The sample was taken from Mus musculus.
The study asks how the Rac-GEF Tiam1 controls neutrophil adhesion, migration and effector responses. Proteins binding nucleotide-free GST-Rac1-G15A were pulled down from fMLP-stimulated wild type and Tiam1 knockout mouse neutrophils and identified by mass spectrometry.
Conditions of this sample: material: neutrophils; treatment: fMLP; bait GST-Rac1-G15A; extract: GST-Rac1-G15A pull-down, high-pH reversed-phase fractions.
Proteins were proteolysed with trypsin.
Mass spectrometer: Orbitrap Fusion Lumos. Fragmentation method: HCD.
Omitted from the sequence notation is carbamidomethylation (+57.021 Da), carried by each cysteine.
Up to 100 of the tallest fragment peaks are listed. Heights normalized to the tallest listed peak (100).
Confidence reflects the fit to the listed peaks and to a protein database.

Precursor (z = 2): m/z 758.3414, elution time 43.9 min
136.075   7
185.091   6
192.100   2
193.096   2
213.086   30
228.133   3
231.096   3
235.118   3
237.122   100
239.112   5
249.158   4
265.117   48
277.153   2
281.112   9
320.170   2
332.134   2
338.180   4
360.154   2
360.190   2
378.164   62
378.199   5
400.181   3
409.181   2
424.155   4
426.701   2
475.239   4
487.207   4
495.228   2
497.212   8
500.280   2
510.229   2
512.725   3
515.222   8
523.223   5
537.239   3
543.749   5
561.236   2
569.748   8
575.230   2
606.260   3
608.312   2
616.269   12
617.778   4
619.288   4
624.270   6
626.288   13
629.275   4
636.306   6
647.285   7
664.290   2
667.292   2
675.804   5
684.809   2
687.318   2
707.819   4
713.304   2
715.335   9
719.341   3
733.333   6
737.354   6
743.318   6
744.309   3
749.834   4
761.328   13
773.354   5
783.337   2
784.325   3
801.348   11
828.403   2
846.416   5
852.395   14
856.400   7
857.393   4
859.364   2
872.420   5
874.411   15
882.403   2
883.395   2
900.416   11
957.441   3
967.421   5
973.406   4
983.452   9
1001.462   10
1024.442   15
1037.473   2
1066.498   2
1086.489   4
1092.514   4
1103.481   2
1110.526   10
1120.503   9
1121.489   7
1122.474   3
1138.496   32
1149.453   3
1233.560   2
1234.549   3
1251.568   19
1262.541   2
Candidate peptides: {"TYLNGDHVTHPDF": "99%"}
Modifications: none
Matched intensity: 71%
Bond coverage: 12 of 12
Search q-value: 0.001
From protein: Glutathione S-transferase class-mu 26 kDa isozyme (P08515)
Residues: 141-153
Protein's organism: Schistosoma japonicum
Observed mass: 1514.668 Da
Peptide ends: one end was not made by the enzyme
Order not shown by the fragments: none
Assigned peaks: [(281.112, "y2 +DF"), (378.164, "y3 +P"), (515.222, "y4 +H"), (616.269, "y5 +T"), (715.335, "y6 +V"), (852.395, "y7 +H"), (426.701, "y7 2+"), (967.421, "y8 +D"), (1024.442, "y9 +G"), (512.725, "y9 2+"), (569.748, "y10 2+ +N"), (1251.568, "y11 +L"), (626.288, "y11 2+"), (707.819, "y12 2+ +Y"), (265.117, "b2 +TY"), (378.199, "b3 +L"), (664.290, "b6 +NGD"), (801.348, "b7 +H"), (900.416, "b8 +V"), (1001.462, "b9 +T"), (675.804, "b12 2+ +HPD"), (360.154, "y3-H2O"), (497.212, "y4-H2O"), (561.236, "y10-NH3 2+"), (1233.560, "y11-H2O"), (1234.549, "y11-NH3"), (617.778, "y11-NH3 2+"), (360.190, "b3-H2O"), (783.337, "b7-H2O"), (784.325, "b7-NH3"), (882.403, "b8-H2O"), (883.395, "b8-NH3"), (983.452, "b9-H2O"), (1120.503, "b10-H2O"), (1121.489, "b10-NH3"), (667.292, "b12-NH3 2+"), (237.122, "a2"), (773.354, "a7"), (872.420, "a8"), (749.834, "precursor-NH3 2+"), (185.091, "int PD-CO"), (213.086, "int PD"), (228.133, "int LN"), (235.118, "int HP"), (239.112, "int TH"), (249.158, "int YL-CO"), (277.153, "int YL"), (320.170, "int HVT-H2O"), (338.180, "int HVT"), (400.181, "int LNGD"), (409.181, "int GDHV"), (424.155, "int NGDH"), (475.239, "int HVTH"), (136.075, "immonium Y")]